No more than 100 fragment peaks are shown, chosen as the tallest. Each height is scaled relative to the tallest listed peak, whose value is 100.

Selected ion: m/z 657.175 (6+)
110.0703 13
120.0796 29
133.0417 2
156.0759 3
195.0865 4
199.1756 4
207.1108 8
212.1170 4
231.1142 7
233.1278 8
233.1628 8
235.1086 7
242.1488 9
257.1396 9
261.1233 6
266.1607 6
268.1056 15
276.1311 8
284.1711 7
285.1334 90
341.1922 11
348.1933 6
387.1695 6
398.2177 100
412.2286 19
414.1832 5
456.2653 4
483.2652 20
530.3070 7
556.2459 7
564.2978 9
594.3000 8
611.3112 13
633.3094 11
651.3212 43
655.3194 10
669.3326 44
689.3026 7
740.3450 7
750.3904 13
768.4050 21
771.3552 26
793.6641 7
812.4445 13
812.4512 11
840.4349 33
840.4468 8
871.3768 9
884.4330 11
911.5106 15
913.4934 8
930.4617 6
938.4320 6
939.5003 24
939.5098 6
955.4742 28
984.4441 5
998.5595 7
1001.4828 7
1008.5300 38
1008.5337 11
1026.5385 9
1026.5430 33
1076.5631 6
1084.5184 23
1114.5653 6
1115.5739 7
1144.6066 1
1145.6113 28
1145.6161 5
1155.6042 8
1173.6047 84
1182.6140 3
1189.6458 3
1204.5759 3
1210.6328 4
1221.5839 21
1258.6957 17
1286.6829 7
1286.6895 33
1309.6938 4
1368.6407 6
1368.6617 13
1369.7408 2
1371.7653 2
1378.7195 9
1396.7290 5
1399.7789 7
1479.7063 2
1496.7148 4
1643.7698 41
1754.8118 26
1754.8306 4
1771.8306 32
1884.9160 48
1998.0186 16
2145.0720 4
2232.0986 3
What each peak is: 284.1711: y2, 341.1922: y3, 412.2286: y4, 483.2652: y5, 771.3552: y7, 884.4330: y8, 955.4742: y9, 1084.5184: y10, 1221.5839: y11, 1368.6407: y12, 1496.7148: y13, 1643.7698: y14, 1771.8306: y15, 1884.9160: y16, 1998.0186: y17, 2145.0720: y18, 2232.0986: y19, 285.1334: b2, 398.2177: b3, 669.3326: b6, 768.4050: b7, 266.1607: y2-H2O, 594.3000: y6-NH3, 740.3450: y13-NH3++, 1754.8118: y15-NH3, 564.2978: b5-H2O, 651.3212: b6-H2O, 750.3904: b7-H2O, 257.1396: a2, 195.0865: internal GH, 207.1108: internal SF-CO, 233.1278: internal PY-CO, 235.1086: internal SF, 242.1488: internal IQ, 261.1233: internal PY, 276.1311: internal QF, 348.1933: internal SFI, 530.3070: internal PYIR, 840.4349: internal PYIRYF, 110.0703: Imm-H, 120.0796: Imm-F, 133.0417: Imm-C(cam)
Shortlist:
1. FHIPSSVPYIRYFVSFIIQFQFHEALC[Carbamidomethyl]QAAGHK [99%]
Elemental formula: C188H269N47O45S
Calculated mass: 3936.9926 Da
Bonds covered: 21 of 32
Residues whose order the peaks leave open: F1-H2, P4-S6, P8-V14, C27-Q28, H32-K33

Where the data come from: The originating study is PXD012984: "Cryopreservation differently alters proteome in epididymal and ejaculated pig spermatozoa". The sample was sourced from Sus scrofa domesticus. Sperm pellets extracted in urea/thiourea/CHAPS buffer, cleaned by 1D SDS-PAGE, in-gel trypsin digestion; nanoLC C18 180 min gradient on TripleTOF 5600, data-dependent acquisition for the spectral library and SWATH for quantification. Conditions of this sample: material: spermatozoa. Enzyme used for proteolysis: trypsin. Spectra were acquired on TripleTOF 5600.